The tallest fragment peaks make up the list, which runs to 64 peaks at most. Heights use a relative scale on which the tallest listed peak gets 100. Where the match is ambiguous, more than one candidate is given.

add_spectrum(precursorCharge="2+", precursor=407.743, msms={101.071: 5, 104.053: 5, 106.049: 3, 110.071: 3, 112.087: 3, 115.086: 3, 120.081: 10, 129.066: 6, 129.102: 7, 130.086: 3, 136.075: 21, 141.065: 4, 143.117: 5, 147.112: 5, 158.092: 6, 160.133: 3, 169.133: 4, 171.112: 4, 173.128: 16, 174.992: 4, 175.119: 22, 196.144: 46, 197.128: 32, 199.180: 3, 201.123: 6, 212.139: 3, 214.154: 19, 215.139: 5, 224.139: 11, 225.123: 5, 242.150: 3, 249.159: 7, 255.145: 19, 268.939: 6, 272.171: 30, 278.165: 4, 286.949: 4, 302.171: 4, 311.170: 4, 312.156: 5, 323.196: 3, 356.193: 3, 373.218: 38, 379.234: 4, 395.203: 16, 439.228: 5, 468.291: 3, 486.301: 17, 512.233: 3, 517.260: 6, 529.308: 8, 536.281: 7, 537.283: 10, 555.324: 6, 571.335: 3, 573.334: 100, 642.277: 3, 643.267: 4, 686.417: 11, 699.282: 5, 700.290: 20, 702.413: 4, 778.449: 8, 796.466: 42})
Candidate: QLSLTPR (99%)
Modified residues: none | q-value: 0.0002 | Protein's organism: Homo sapiens | Measured neutral mass: 813.471 Da | Residues whose order the peaks leave open: none
Interpreted peaks: 175.119 y1, 272.171 y2, 373.218 y3, 486.301 y4, 573.334 y5, 686.417 y6, 242.150 b2, 158.092 y1-NH3, 255.145 y2-NH3, 356.193 y3-NH3, 468.291 y4-H2O, 555.324 y5-H2O, 278.165 y5-H2O++, 224.139 b2-H2O, 225.123 b2-NH3, 311.170 b3-H2O, 312.156 b3-NH3, 101.071 a1, 214.154 a2, 173.128 LS-CO internal, 197.128 LT-H2O internal, 201.123 LS internal, 215.139 LT internal, 302.171 SLT internal, 112.087 immonium R-NH3

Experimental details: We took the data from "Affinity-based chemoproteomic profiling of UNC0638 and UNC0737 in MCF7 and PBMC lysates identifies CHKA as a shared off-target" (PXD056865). organism=Homo sapiens. Affinity-based chemoproteomics was used to find protein targets of the G9a/GLP inhibitor UNC0638 and its inactive control UNC0737. A biotinylated UNC0638 analogue on streptavidin beads enriched binders from MCF7 or PBMC lysates pre-incubated with DMSO, UNC0638 or UNC0737 as competitors. Conditions of this sample: strain: peripheral blood mononuclear cells; material: whole cell lysate; extract: affinity pull-down on immobilised UNC0965 (biotinylated UNC0638). The peptides result from digestion with trypsin. MS used: Q Exactive. These are deconvoluted peaks, so an ion of higher charge, the precursor included, can appear at its 1+ m/z.